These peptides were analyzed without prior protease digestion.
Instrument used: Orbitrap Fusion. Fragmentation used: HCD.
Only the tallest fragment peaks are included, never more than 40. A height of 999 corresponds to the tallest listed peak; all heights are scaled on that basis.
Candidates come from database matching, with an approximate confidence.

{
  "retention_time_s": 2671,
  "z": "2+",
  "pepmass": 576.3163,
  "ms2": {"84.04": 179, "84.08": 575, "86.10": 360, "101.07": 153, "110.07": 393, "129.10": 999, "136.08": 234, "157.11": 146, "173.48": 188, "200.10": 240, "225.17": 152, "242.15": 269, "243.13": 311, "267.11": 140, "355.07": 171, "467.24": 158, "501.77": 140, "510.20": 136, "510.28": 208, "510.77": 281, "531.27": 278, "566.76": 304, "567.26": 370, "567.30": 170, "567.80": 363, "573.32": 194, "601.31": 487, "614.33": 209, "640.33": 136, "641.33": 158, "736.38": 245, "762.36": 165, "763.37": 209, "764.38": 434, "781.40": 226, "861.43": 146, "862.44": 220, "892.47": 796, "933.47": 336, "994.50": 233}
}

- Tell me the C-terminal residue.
  It is leucine or isoleucine (L/I).

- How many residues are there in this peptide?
  Peptide length = 9 residues.

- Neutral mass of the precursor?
  1150.618 Da; that is (m/z − 1.00728) times 2.

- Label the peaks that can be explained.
  84.04 E-H2O immonium
84.08 K-NH3 immonium
86.10 L/I immonium
101.07 Q immonium
136.08 Y immonium
242.15 y2-H2O
243.13 y2-NH3
501.77 b8-H2O++
510.77 b8++
567.30 precursor-H2O++
567.80 precursor-NH3++
573.32 a5
601.31 b5
736.38 a6
764.38 b6
892.47 b7

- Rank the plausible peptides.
  RLMAEYKQL (98%)